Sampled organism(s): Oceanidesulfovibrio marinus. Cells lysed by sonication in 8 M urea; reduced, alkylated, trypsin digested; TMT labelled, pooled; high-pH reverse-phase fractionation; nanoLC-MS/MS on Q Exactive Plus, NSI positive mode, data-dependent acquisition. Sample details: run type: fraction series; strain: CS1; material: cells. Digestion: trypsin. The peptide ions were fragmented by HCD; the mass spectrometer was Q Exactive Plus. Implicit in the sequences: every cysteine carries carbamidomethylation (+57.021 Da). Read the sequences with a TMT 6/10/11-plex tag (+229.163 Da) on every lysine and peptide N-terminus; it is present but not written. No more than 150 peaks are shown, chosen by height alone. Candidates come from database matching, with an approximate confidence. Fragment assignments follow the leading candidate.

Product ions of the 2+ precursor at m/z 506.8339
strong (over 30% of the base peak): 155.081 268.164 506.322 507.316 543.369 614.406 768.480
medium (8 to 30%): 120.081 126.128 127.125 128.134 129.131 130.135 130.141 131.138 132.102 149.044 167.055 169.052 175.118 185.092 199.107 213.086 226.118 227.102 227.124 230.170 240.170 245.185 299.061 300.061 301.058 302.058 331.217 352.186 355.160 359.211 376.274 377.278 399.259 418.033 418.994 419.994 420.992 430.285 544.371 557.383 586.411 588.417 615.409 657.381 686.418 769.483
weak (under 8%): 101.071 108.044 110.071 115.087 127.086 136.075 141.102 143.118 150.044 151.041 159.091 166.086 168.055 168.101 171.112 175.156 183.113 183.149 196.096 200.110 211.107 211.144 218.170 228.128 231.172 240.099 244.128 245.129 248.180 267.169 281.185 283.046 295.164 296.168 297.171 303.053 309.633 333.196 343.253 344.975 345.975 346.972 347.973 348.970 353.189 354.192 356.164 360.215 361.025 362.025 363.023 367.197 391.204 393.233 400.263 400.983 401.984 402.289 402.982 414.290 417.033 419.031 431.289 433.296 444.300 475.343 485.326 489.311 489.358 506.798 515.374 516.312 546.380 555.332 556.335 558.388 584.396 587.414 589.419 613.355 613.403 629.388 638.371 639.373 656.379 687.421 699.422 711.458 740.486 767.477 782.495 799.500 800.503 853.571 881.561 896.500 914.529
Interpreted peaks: 126.128 -> reporter ion, 127.125 -> reporter ion, 128.134 -> reporter ion, 129.131 -> reporter ion, 130.135 -> reporter ion, 130.141 -> reporter ion, 131.138 -> reporter ion, 132.102 -> y1, 226.118 -> APG internal, 230.170 -> cleaved tag, 231.172 -> cleaved tag+i, 245.185 -> y2, 268.164 -> PGL internal, 331.217 -> b1, 399.259 -> y4, 400.263 -> y4+i, 402.289 -> a2, 430.285 -> b2, 431.289 -> b2+i, 515.374 -> a3, 543.369 -> b3, 544.371 -> b3+i, 586.411 -> a4, 614.406 -> b4, 615.409 -> b4+i, 711.458 -> b5, 740.486 -> a6, 768.480 -> b6, 769.483 -> b6+i, 853.571 -> a7, 881.561 -> b7
Likeliest peptide: TVLAPGLL
Confidence: 99%
PTMs: only the fixed ones
Molecular formula: C45[13C]4H86N9[15N]O12
Protein match: Phenylalanine--tRNA ligase beta subunit (pheT, A0ABX6NKZ4)
Precursor neutral mass: 1011.653 Da